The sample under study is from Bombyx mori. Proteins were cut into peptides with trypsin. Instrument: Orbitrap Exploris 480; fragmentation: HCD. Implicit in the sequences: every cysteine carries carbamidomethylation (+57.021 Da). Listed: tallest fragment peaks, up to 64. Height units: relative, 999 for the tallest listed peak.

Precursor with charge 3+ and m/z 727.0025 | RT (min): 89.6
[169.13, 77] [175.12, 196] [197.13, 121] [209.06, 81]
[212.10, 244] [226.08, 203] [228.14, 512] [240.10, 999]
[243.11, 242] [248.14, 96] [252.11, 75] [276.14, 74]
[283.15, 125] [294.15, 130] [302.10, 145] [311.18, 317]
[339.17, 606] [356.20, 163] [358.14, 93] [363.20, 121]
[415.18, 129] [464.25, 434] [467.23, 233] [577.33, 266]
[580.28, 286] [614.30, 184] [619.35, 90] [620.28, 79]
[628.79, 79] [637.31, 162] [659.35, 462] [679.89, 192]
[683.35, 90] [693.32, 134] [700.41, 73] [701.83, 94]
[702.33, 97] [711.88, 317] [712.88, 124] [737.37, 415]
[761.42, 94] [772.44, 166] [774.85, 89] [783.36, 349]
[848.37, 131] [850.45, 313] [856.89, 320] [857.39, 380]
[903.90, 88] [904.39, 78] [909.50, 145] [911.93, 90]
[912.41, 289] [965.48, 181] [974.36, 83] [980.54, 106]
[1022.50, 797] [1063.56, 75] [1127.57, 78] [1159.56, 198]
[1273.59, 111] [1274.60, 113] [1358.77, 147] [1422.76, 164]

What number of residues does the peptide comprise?
Peptide length = 18 residues.

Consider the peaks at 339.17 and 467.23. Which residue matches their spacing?
Delta = 128.06; match: glutamine (Q) (residue mass 128.06).

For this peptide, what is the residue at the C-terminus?
That is arginine (R).

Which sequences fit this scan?
#1 (pyro)-QQVQFYENHGDICITTSR [99%]

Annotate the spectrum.
175.12 is y1 | 212.10 is a2 | 228.14 is internal QV | 240.10 is b2 | 252.11 is internal NH | 276.14 is internal QF | 311.18 is a3 | 339.17 is b3 | 356.20 is internal QVQ | 363.20 is y3 | 464.25 is y4 | 467.23 is b4 | 577.33 is y5 | 580.28 is y10++ | 614.30 is b5 | 628.79 is y11-NH3++ | 637.31 is y11++ | 701.83 is y12++ | 702.33 is y12++ 13C | 737.37 is y6 | 774.85 is y13-NH3++ | 783.36 is y13++ | 848.37 is y14-NH3++ | 850.45 is y7 | 856.89 is y14++ | 857.39 is y14++ 13C | 912.41 is y15-NH3++ | 965.48 is y8 | 1022.50 is y9 | 1159.56 is y10 | 1273.59 is y11 | 1274.60 is y11 13C

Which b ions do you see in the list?
b2, b3, b4 and b5.

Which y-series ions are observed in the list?
y1, y3, y4, y5, y6, y7, y8, y9, y10, y11, y12, y13 and y14.

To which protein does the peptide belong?
Vitellogenin (VG, Q27309), residues 1703 to 1720; the same sequence is also encoded elsewhere (other genes: 1).

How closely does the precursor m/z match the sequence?
Theoretical m/z = 727.0006, thus error = +2.6 ppm.